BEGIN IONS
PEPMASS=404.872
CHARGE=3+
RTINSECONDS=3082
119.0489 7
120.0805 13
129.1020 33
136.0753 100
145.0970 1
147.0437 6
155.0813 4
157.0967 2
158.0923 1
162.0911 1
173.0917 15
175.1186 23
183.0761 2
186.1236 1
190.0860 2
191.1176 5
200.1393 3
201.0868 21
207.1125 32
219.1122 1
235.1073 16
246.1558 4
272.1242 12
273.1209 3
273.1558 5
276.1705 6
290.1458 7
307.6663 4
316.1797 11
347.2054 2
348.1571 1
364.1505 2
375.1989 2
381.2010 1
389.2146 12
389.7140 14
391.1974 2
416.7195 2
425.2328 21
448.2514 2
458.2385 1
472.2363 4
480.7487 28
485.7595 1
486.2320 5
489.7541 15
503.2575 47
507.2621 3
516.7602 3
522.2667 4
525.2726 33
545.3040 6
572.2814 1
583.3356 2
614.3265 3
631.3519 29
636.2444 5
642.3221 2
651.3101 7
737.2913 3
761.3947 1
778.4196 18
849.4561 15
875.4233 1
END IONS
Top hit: YAEAFKNVDR
Conf.: 0.99
PTMs: none; Chemical formula: C54H81N15O17; Calculated monoisotopic mass: 1211.5935 Da; Backbone bonds with an ion: 9 of 9; From protein: Large ribosomal subunit protein uL1 (rplA, C0DBQ8); Residues: 7-16; Taxon: [Clostridium] asparagiforme; Observed mass: 1211.594 Da; Order taken from the database: none
Fragment matches: 120.0805 imm F | 136.0753 imm Y | 158.0923 y1-NH3 | 173.0917 int. AE-CO | 175.1186 y1 | 183.0761 int. AE-H2O | 191.1176 int. AF-CO | 201.0868 int. AE | 207.1125 a2 | 219.1122 int. AF | 235.1073 b2 | 272.1242 int. AEA | 273.1209 y2-NH3 | 276.1705 int. FK | 290.1458 y2 | 307.6663 y5-NH3^2 | 316.1797 y5^2 | 347.2054 int. AFK | 348.1571 int. EAF | 364.1505 b3 | 381.2010 y6-NH3^2 | 389.2146 y3 | 389.7140 y6^2 | 416.7195 y7-NH3^2 | 425.2328 y7^2 | 480.7487 y8-H2O^2 | 486.2320 y4-NH3 | 489.7541 y8^2 | 503.2575 y4 | 516.7602 y9-NH3^2 | 525.2726 y9^2 | 614.3265 y5-NH3 | 631.3519 y5 | 761.3947 y6-NH3 | 778.4196 y6 | 849.4561 y7

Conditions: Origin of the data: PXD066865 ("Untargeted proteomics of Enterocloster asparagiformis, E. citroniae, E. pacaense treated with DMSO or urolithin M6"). Sample details: material: cell lysate; treatment: vehicle (DMSO); time: 4 h. Cleaved with trypsin. The spectra were recorded on Orbitrap Fusion.